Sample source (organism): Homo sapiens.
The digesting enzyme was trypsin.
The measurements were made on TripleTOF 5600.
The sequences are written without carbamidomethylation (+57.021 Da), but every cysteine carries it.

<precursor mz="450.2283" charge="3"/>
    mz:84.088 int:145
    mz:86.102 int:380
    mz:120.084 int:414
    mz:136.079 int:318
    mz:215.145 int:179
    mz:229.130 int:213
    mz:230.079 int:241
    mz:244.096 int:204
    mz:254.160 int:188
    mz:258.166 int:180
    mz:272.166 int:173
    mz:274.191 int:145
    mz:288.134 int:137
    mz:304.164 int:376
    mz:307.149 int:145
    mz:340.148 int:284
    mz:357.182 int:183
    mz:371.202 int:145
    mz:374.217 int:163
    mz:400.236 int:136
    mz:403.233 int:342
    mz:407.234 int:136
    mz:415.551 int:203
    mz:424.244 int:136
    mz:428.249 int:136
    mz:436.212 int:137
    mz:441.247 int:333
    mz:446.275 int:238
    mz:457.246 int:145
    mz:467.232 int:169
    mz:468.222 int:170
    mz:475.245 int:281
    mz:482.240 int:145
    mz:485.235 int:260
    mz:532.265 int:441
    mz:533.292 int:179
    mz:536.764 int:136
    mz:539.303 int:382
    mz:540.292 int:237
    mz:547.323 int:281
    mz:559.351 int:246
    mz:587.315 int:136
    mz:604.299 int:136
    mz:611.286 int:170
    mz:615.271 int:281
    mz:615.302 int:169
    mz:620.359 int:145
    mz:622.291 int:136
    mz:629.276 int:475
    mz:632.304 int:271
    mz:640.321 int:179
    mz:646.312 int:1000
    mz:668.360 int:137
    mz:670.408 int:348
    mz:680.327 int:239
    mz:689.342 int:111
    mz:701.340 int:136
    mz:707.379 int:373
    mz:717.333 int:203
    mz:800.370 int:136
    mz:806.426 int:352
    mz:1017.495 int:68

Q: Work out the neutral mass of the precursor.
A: Evaluating 3 × (m/z − 1.00728) gives 1347.663 Da.

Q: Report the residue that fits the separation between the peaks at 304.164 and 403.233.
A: The difference is 99.069, which corresponds to valine (V), residue mass 99.068.

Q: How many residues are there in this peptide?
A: Number of residues: 11.

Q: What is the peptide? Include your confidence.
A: QIDQFANEVER (probable)

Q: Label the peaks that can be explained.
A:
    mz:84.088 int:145 n/a
    mz:86.102 int:380 n/a
    mz:120.084 int:414 n/a
    mz:136.079 int:318 n/a
    mz:215.145 int:179 n/a
    mz:229.130 int:213 n/a
    mz:230.079 int:241 n/a
    mz:244.096 int:204 n/a
    mz:254.160 int:188 n/a
    mz:258.166 int:180 n/a
    mz:272.166 int:173 n/a
    mz:274.191 int:145 n/a
    mz:288.134 int:137 n/a
    mz:304.164 int:376 y2+
    mz:307.149 int:145 n/a
    mz:340.148 int:284 b3-NH3+
    mz:357.182 int:183 b3+
    mz:371.202 int:145 n/a
    mz:374.217 int:163 n/a
    mz:400.236 int:136 n/a
    mz:403.233 int:342 y3+
    mz:407.234 int:136 n/a
    mz:415.551 int:203 n/a
    mz:424.244 int:136 n/a
    mz:428.249 int:136 n/a
    mz:436.212 int:137 n/a
    mz:441.247 int:333 n/a
    mz:446.275 int:238 n/a
    mz:457.246 int:145 n/a
    mz:467.232 int:169 b4-H2O+
    mz:468.222 int:170 n/a
    mz:475.245 int:281 n/a
    mz:482.240 int:145 n/a
    mz:485.235 int:260 b4+
    mz:532.265 int:441 y4+
    mz:533.292 int:179 n/a
    mz:536.764 int:136 n/a
    mz:539.303 int:382 n/a
    mz:540.292 int:237 n/a
    mz:547.323 int:281 n/a
    mz:559.351 int:246 n/a
    mz:587.315 int:136 n/a
    mz:604.299 int:136 n/a
    mz:611.286 int:170 n/a
    mz:615.271 int:281 b5-NH3+
    mz:615.302 int:169 n/a
    mz:620.359 int:145 n/a
    mz:622.291 int:136 n/a
    mz:629.276 int:475 n/a
    mz:632.304 int:271 b5+
    mz:640.321 int:179 n/a
    mz:646.312 int:1000 y5+
    mz:668.360 int:137 n/a
    mz:670.408 int:348 n/a
    mz:680.327 int:239 n/a
    mz:689.342 int:111 n/a
    mz:701.340 int:136 n/a
    mz:707.379 int:373 n/a
    mz:717.333 int:203 n/a
    mz:800.370 int:136 b7-NH3+
    mz:806.426 int:352 n/a
    mz:1017.495 int:68 n/a

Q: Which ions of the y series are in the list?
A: y2, y3, y4 and y5.

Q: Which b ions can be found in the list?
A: b3, b4 and b5.

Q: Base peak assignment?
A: The peak at m/z 646.312 is y5+: the last 5 residues (NEVER), charge 1+.

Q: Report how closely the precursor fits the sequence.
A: The calculated value is m/z 450.2212, and the resulting error is +15.7 ppm.